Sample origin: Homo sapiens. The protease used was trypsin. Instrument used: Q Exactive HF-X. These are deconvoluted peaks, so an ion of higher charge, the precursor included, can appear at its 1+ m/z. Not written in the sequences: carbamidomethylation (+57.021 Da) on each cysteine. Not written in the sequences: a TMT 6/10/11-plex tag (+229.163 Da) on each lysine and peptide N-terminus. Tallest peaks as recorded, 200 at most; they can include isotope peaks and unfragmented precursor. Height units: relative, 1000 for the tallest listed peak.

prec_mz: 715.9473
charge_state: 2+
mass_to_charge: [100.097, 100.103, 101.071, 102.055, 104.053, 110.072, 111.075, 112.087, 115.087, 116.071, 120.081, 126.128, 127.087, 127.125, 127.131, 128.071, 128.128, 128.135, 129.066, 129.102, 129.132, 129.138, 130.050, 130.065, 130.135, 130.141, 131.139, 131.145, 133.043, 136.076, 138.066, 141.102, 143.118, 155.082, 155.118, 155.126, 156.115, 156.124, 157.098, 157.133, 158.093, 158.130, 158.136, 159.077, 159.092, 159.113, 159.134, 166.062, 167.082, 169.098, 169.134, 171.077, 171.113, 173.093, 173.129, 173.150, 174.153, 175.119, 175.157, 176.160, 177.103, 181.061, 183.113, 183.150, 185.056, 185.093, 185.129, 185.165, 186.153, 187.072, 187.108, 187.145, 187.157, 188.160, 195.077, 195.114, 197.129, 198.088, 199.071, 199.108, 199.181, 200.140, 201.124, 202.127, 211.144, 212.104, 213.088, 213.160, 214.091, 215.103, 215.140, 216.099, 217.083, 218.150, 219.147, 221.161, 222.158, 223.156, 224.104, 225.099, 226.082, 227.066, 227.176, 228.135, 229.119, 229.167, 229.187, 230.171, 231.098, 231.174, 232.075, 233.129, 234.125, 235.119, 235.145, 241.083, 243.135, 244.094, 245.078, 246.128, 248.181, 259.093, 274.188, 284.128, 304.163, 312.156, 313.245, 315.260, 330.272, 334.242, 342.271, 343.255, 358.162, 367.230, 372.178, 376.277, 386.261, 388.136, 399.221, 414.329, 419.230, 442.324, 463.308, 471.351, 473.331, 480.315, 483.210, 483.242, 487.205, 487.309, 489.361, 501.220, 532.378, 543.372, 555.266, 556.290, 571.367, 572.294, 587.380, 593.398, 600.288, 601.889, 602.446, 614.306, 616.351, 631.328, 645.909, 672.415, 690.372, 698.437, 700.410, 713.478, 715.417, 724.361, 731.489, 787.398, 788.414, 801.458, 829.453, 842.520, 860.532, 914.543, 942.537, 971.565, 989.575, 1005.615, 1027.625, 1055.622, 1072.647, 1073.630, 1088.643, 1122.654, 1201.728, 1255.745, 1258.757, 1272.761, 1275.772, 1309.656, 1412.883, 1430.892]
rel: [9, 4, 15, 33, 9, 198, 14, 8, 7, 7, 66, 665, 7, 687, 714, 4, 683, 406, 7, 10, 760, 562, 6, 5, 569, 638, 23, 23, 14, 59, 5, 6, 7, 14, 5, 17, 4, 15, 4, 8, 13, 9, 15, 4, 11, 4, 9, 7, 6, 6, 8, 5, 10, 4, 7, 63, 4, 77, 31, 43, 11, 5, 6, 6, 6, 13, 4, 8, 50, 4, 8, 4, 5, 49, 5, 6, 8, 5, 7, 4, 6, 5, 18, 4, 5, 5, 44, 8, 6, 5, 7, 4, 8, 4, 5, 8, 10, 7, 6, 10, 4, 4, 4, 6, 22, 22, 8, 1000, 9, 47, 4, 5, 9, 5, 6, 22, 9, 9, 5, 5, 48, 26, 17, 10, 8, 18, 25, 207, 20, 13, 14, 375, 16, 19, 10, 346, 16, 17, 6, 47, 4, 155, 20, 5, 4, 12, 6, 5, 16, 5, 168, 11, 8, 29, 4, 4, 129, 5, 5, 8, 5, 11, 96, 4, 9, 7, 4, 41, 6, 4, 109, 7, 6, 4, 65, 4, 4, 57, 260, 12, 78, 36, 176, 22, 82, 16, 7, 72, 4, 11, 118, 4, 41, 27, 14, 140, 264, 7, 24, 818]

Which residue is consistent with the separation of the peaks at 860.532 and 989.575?
They sit 129.043 apart, and that matches glutamate (E) (residue mass 129.043).

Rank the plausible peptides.
1. LVEEELLK	0.99

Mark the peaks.
102.06 (E immonium), 126.13 (tag reporter), 127.13 (tag reporter), 127.13 (tag reporter), 128.13 (tag reporter), 128.14 (tag reporter), 129.13 (tag reporter), 129.14 (tag reporter), 130.14 (tag reporter), 130.14 (tag reporter), 131.14 (tag reporter), 131.15 (tag reporter), 199.18 (internal LL-CO), 201.12 (internal VE-CO), 202.13 (internal VE-CO iso1), 215.14 (internal EL-CO), 227.18 (internal LL), 229.12 (internal VE), 230.17 (intact tag), 231.10 (internal EE-CO), 231.17 (intact tag iso1), 241.08 (internal EE-H2O), 243.14 (internal EL), 259.09 (internal EE), 315.26 (a1), 343.26 (b1), 358.16 (internal VEE), 372.18 (internal EEL), 376.28 (y1), 388.14 (internal EEE), 414.33 (a2), 442.32 (b2), 471.35 (y2-H2O), 487.21 (internal VEEE), 489.36 (y2), 501.22 (internal EEEL), 543.37 (a3), 571.37 (b3), 602.45 (y3), 672.42 (a4), 700.41 (b4), 713.48 (y4-H2O), 731.49 (y4), 801.46 (a5), 829.45 (b5), 842.52 (y5-H2O), 860.53 (y5), 914.54 (a6), 942.54 (b6), 971.57 (y6-H2O), 989.58 (y6), 1027.63 (a7), 1055.62 (b7), 1088.64 (y7), 1430.89 (parent)